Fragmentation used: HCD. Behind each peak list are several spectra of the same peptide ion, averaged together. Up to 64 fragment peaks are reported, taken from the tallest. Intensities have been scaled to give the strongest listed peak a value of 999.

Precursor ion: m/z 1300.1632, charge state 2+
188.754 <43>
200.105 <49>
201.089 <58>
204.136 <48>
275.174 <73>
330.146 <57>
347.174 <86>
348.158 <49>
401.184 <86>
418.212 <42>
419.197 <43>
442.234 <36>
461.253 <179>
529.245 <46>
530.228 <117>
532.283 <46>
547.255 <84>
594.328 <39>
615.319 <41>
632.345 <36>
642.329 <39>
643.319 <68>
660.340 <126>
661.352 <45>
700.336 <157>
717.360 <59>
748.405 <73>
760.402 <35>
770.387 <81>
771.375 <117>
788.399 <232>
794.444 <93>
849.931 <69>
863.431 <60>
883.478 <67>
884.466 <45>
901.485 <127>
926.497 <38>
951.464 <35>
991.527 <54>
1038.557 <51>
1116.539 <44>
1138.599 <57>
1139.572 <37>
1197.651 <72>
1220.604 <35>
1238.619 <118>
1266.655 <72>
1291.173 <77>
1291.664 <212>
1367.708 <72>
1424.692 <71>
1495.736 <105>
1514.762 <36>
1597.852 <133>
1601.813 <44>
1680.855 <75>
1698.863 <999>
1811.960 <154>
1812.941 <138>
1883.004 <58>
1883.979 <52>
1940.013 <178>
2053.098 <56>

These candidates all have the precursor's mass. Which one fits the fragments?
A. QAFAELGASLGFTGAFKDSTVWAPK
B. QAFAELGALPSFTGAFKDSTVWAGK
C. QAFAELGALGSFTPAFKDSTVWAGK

B
Per candidate, the matched b and y ions number 11 for A, 25 for B and 23 for C.

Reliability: 99%
Marked peaks:
m/z 200.105: b2
m/z 201.089: int. AE
m/z 204.136: y2
m/z 275.174: y3
m/z 330.146: b3-NH3
m/z 347.174: b3
m/z 348.158: int. FAE
m/z 401.184: b4-NH3
m/z 418.212: b4
m/z 419.197: int. AFAE
m/z 461.253: y4
m/z 529.245: b5-H2O
m/z 530.228: b5-NH3
m/z 547.255: b5
m/z 632.345: a6
m/z 642.329: b6-H2O
m/z 643.319: b6-NH3
m/z 660.340: b6
m/z 661.352: b6 13C
m/z 700.336: b7-NH3
m/z 717.360: b7
m/z 748.405: y7
m/z 760.402: a8
m/z 770.387: b8-H2O
m/z 771.375: b8-NH3
m/z 788.399: b8
m/z 849.931: y16^2
m/z 863.431: y8
m/z 883.478: b9-H2O
m/z 884.466: b9-NH3
m/z 901.485: b9
m/z 991.527: y9
m/z 1138.599: y10
m/z 1266.655: y12
m/z 1291.173: precursor-H2O^2
m/z 1291.664: precursor-NH3^2
m/z 1367.708: y13
m/z 1514.762: y14
m/z 1601.813: y15
m/z 1680.855: y16-H2O
m/z 1698.863: y16
m/z 1811.960: y17
m/z 1812.941: y17 13C
m/z 1883.004: y18
m/z 1883.979: y18 13C
m/z 1940.013: y19
m/z 2053.098: y20